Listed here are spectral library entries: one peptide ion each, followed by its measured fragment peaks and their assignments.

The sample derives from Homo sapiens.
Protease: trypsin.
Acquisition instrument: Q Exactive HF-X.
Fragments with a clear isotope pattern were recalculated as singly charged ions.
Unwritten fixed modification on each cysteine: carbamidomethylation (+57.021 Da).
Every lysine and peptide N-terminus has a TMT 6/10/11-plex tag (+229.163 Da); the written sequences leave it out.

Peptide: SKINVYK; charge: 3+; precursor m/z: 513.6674
101.07 11
102.06 11
110.07 25
133.04 6
136.08 9 immonium Y
173.15 6
175.12 22
188.16 6
214.12 6
226.12 7
230.17 100 whole tag
248.18 6
317.20 6 b1
376.28 35 y1
461.25 12
471.31 16
487.31 7
504.34 25
511.28 6
539.34 18 y2
546.31 7
646.47 10 a2
674.46 10 b2
752.45 8 y4
759.55 11 a3
806.46 11
873.59 6 a4
901.59 33 b4
903.51 14
972.66 13 a5
1000.66 10 b5
1072.67 20
1181.73 7
1224.74 13
1228.76 6
1309.83 10
1364.84 11
1380.86 33
1382.87 70
1538.99 78 prec
Confidence in the match: 99%

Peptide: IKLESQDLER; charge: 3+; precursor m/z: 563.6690
110.07 13
112.09 7 immonium R-NH3
120.08 7
158.09 8 y1-NH3
173.15 7
175.12 49 y1
176.16 5
188.16 6
214.28 7
229.17 5
230.17 100 whole tag
248.18 5
272.14 6
289.16 30
301.24 6
315.26 7 a1
329.24 8
343.26 9 b1
367.23 10
376.28 10
417.25 26 y3
471.82 5 b4++
700.51 7 b2
813.60 5 b3
856.60 7
943.65 7
1117.64 9
1157.73 5 b6
1189.63 5
1201.79 6
1273.76 62
1347.75 8
1375.74 14
1379.77 7
1401.84 9
1460.84 6
1532.87 39
1534.88 36
1690.00 72
2097.30 5
Confidence in the match: 99%

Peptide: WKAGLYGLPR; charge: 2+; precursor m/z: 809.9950
112.09 3 immonium R-NH3
136.08 3 immonium Y
140.08 3
155.13 3
156.12 3
158.09 3 y1-NH3
158.14 3
173.15 3
175.12 9 y1
188.16 3
212.14 3
221.13 3
230.17 36 whole tag
255.15 17 y2-NH3
272.17 10 y2
376.28 3
388.26 3 a1
416.25 5 b1
605.35 4 y5
773.51 4 b2
775.45 3 y7
847.49 3
901.57 6 b4
987.66 4
1014.65 8 b5
1150.72 4
1178.72 7
1191.70 4
1193.71 3
1204.75 4
1235.74 33
1320.83 12
1348.83 13
1390.83 6
1444.84 6
1447.85 5
1462.86 40
1464.87 32
1602.97 6
1619.99 100
Confidence in the match: 99%